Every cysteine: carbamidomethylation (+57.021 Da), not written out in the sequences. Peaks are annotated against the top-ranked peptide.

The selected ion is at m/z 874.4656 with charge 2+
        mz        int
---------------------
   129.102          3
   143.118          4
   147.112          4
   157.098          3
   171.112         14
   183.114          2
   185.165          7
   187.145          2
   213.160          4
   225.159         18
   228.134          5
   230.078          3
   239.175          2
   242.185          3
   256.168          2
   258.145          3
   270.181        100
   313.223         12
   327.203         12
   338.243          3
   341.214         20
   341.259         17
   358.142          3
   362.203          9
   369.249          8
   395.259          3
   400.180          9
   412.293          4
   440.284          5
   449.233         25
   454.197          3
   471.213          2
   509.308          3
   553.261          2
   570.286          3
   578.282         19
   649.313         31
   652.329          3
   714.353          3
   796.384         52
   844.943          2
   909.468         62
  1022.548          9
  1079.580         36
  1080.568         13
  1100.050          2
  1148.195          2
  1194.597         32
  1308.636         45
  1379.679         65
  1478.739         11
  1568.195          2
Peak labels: 147.112 (y1 +K); 362.203 (y3 +SQ); 449.233 (y4 +S); 578.282 (y5 +E); 649.313 (y6 +A); 796.384 (y7 +F); 909.468 (y8 +L); 1022.548 (y9 +I); 1079.580 (y10 +G); 1194.597 (y11 +D); 1308.636 (y12 +N); 1379.679 (y13 +A); 1478.739 (y14 +V); 157.098 (b2 +VG); 270.181 (b3 +I); 369.249 (b4 +V); 440.284 (b5 +A); 258.145 (y2-NH3); 652.329 (b7-NH3); 129.102 (a2); 242.185 (a3); 412.293 (a5); 143.118 (int. GI-CO); 171.112 (int. GI); 185.165 (int. IV-CO); 213.160 (int. IV); 230.078 (int. ND); 400.180 (int. VAND)
Rank 1: VGIVANDGILFAESSQK (confidence 99%)
Monoisotopic mass: 1746.9152 Da; Cleavages seen: 14 of 16; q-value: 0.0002; Order taken from the database: V1-G2, S15-Q16

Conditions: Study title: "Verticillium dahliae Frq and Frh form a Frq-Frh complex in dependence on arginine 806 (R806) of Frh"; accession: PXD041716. The analysed material came from Verticillium dahliae JR2. Recorded for this sample: strain: JR2; material: mycelium; medium: simulated xylem medium; time: 2 days; extract: GFP pull-down eluate. Proteolysis was carried out with trypsin. MS instrument: Q Exactive HF. Peaks come from MaxQuant's processed lists, in which most multiply charged fragments are given as 1+.